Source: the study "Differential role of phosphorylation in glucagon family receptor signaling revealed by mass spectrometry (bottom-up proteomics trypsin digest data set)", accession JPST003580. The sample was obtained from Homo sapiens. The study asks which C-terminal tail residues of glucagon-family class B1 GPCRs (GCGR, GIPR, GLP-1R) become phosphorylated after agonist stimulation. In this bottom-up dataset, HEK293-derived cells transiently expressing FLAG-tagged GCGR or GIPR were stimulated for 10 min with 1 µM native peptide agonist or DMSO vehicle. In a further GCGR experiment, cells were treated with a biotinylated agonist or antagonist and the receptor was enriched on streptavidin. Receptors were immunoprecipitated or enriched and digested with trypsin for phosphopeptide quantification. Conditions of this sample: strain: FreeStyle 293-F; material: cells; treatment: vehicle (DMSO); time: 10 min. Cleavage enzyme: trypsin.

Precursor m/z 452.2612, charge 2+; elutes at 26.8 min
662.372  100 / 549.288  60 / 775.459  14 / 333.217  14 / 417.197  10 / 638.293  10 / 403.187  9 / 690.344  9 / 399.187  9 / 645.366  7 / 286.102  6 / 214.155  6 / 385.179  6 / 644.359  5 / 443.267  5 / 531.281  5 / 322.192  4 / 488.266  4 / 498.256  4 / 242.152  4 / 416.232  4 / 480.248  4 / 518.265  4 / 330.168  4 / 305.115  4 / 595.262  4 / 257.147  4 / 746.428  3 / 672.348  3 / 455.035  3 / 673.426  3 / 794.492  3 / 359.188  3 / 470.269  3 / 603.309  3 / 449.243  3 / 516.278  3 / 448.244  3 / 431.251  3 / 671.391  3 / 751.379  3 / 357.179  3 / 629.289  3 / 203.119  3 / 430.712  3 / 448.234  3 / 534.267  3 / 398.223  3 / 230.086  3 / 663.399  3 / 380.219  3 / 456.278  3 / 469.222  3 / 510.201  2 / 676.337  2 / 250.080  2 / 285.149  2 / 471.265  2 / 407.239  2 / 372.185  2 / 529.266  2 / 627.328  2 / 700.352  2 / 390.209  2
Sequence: [Carbamidomethyl]-AIITDSVK (85%); else none of these (15%)
PTMs: carbamidomethylation on the N-terminus
Theoretical neutral mass: 902.5073 Da
Share of listed intensity explained: 56%
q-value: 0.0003
Protein match: Importin-9 (IPO9, Q96P70)
Position in protein: 459-466
Organism: Homo sapiens
Neutral mass: 902.508 Da
Order taken from the database: S6-K8
Ion assignments: a(2) 214.155, b(2) 242.152, ITD internal 330.168, y(3) 333.217, TDSV internal 403.187, ITDS internal 417.197, y(4) 448.244, b(4) 456.278, y(5)-H2O 531.281, y(5) 549.288, y(6)-H2O 644.359, y(6) 662.372, y(7) 775.459